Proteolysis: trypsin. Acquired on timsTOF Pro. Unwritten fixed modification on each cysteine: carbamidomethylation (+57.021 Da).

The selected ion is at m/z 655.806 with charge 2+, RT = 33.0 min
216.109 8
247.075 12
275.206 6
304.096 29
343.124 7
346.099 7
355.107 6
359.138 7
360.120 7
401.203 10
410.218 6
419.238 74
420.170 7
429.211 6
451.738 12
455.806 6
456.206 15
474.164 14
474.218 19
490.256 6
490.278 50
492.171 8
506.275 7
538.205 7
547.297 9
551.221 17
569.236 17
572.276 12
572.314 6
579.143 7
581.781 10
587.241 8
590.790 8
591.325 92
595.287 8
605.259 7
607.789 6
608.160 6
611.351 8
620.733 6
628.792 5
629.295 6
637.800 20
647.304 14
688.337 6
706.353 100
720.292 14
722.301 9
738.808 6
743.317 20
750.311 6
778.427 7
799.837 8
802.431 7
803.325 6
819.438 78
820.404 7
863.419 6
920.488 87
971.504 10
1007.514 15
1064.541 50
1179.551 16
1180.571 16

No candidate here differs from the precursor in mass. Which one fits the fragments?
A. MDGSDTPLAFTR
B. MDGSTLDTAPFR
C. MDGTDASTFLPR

MDGSTLDTAPFR, labeled B.

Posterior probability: 0.99
Peak identities: 247.075 -> b2, 304.096 -> b3, 401.203 -> internal LDTA, 410.218 -> y7^2+, 419.238 -> y3, 451.738 -> y8-H2O^2+, 474.164 -> b5-H2O, 490.278 -> y4, 492.171 -> b5, 581.781 -> y11-NH3^2+, 587.241 -> b6-H2O, 591.325 -> y5, 605.259 -> b6, 647.304 -> precursor-NH3^2+, 688.337 -> y6-H2O, 706.353 -> y6, 720.292 -> b7, 803.325 -> b8-H2O, 819.438 -> y7, 920.488 -> y8, 1007.514 -> y9, 1064.541 -> y10, 1179.551 -> y11